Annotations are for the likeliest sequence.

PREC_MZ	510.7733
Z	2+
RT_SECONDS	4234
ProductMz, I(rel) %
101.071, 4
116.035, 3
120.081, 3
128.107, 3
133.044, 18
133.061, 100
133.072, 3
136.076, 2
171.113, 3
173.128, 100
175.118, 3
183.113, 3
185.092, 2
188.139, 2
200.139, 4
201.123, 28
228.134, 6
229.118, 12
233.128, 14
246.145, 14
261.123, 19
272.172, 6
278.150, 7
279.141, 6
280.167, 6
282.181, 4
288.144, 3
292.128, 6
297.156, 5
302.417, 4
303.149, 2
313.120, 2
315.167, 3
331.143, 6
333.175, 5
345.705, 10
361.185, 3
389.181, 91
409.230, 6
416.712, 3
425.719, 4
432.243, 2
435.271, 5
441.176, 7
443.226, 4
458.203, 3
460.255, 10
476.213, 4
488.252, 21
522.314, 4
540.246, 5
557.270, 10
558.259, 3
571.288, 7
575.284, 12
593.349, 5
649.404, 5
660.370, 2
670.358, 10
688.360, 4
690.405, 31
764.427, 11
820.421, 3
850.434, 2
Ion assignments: [(175.118, "y1"), (272.172, "y2"), (409.230, "y3"), (522.314, "y4"), (593.349, "y5"), (690.405, "y6"), (345.705, "y6++"), (850.434, "y7"), (425.719, "y7++"), (171.113, "b2"), (331.143, "b3"), (303.149, "a3"), (133.044, "Imm-C(cam)")]
What it could be:
1) LGC(+57.02)PAIHPR: 90%
Mods: carbamidomethylation on C3
Molecular formula: C44H73N15O11S
Calculated mass: 1019.5335 Da
Precursor mass error: -1.4 ppm
Share of listed intensity explained: 14%
Bonds covered: 7 of 8
Organism: Homo sapiens
Precursor neutral mass: 1019.532 Da
Residues the ladder does not order: L1-G2

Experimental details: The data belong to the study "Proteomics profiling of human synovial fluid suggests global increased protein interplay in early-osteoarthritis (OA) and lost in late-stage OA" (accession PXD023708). Biological source: Homo sapiens. Conditions of this sample: material: synovial fluid; clinical group: knee osteoarthritis. Proteolysis: trypsin. For these measurements the instrument was Q Exactive HF-X and fragmentation was done by HCD.